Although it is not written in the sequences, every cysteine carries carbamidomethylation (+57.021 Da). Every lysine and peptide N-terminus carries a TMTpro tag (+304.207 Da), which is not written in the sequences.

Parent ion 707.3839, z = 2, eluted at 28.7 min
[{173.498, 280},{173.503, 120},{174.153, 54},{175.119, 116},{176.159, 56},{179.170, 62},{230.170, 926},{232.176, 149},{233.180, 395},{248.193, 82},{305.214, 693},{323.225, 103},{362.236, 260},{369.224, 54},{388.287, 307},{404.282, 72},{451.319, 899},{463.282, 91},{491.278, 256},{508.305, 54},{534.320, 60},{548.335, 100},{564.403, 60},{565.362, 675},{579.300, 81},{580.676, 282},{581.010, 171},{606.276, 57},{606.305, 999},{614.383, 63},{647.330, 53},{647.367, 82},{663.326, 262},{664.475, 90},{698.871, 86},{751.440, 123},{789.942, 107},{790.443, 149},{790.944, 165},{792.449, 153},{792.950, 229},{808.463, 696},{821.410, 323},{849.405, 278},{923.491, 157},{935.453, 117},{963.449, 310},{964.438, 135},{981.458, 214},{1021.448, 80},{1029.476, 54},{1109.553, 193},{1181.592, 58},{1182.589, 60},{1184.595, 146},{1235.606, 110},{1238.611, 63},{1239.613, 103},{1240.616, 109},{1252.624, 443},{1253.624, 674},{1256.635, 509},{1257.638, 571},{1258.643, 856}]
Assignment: GEDGWNK
ID confidence: firm, 99%
Alternatives: n/a
Monoisotopic mass: 1412.7545 Da | Mass error: -0.9 ppm | Matched intensity: 41% | Stretches of unproven order: none
Peak annotations: 305.21 = whole tag; 362.24 = b1; 451.32 = y1; 463.28 = a2; 491.28 = b2; 548.34 = y2-NH3; 565.36 = y2; 606.31 = b3; 663.33 = b4; 698.87 = prec-NH3^2; 751.44 = y3; 808.46 = y4; 821.41 = a5; 849.41 = b5; 923.49 = y5; 935.45 = a6; 963.45 = b6

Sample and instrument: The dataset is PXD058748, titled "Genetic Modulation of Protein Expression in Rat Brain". The origin of the sample is Rattus norvegicus. Conditions of this sample: material: whole brain. The peptides result from digestion with trypsin. Acquisition details: instrument Orbitrap Fusion, fragmentation HCD.